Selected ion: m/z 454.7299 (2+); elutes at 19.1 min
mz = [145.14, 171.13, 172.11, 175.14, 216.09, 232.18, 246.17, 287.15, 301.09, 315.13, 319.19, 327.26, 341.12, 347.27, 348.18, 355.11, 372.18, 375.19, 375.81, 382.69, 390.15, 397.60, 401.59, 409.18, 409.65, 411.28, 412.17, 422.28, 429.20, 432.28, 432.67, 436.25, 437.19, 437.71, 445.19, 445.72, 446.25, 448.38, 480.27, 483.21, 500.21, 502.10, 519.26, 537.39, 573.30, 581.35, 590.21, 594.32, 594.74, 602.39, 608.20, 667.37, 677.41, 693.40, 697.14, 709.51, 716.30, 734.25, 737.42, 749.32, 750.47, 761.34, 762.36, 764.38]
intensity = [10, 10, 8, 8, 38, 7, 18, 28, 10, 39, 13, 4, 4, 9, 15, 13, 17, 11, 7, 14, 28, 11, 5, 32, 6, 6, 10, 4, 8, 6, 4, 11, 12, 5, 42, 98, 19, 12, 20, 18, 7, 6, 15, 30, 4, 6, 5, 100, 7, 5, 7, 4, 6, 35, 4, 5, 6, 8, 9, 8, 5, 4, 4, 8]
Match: SGAVNAYAR, 99%
Elemental formula: C38H61N13O13
Share of listed intensity explained: 55%
Protein match: Uncharacterized protein (AB1Y20_022144, A0AB34JHY9)
Location: 229-237
Taxon: Prymnesium parvum
Fragment annotation:
145.14  b2
175.14  y1
216.09  b3
246.17  y2
287.15  a4
315.13  b4
347.27  y6++
382.69  y7++
409.18  y3
412.17  b5-NH3
429.20  b5
445.72  p-H2O++
480.27  y4
483.21  b6-NH3
500.21  b6
594.32  y5
693.40  y6
716.30  b8-H2O
734.25  b8
764.38  y7

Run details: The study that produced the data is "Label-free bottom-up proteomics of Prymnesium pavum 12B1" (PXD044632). The specimen is from Prymnesium parvum. The sample: strain: 12B1; material: lyophilized cell pellet; extract: tryptic peptides (urea/SDS lysate). Digestion was done with trypsin. Note that the data were acquired on Orbitrap Fusion with CID fragmentation. Fragments were measured at unit resolution, so match them within 0.5 m/z.